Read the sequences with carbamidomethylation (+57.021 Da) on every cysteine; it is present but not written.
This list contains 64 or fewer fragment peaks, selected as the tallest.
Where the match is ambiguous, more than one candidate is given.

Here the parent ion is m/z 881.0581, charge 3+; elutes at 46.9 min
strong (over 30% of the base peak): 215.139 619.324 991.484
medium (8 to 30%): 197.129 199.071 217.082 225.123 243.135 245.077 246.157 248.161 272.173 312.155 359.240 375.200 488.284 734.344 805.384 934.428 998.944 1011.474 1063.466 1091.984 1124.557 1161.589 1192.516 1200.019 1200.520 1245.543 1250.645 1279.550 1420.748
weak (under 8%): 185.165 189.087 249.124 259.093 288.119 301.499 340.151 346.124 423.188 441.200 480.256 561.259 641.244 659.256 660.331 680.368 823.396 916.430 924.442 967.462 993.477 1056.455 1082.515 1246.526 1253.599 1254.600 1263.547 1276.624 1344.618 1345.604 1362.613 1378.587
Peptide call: ELSEADGERFEVSEEEADMELAR [confident]
PTMs: none
Elemental formula: C108H169N29O46S
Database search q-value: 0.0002
Neutral mass: 2640.152 Da
Labelled peaks: 215.139 (a2), 619.324 (y5), 805.384 (y7), 217.082 (int. SE), 1200.520 (y21++ isotope), 934.428 (y8), 734.344 (y6), 1279.550 (y11), 1063.466 (y9), 998.944 (y17++), 225.123 (b2-H2O), 1200.019 (y21++), 359.240 (y3), 312.155 (b3-H2O), 199.071 (int. SE-H2O), 1192.516 (y10), 243.135 (b2), 1091.984 (y19++), 246.157 (y2), 1245.543 (b11-H2O), 488.284 (y4), 189.087 (int. SE-CO), 1056.455 (y18++), 346.124 (int. SEE), 441.200 (b4-H2O), 1263.547 (b11), 288.119 (int. SEA), 1344.618 (b12-H2O), 1246.526 (b11-NH3), 1362.613 (b12), 916.430 (y8-H2O), 259.093 (int. EE), 1345.604 (b12-NH3)

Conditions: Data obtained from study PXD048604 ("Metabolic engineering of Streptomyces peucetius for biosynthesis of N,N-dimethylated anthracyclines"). The specimen is from Streptomyces peucetius subsp. caesius. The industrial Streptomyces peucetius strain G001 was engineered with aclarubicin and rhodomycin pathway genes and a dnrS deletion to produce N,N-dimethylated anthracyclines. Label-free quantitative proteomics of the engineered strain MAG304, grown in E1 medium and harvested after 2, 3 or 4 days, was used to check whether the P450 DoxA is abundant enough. Protease used: trypsin. The mass spectrometer used was Q Exactive HF, with HCD as the fragmentation method.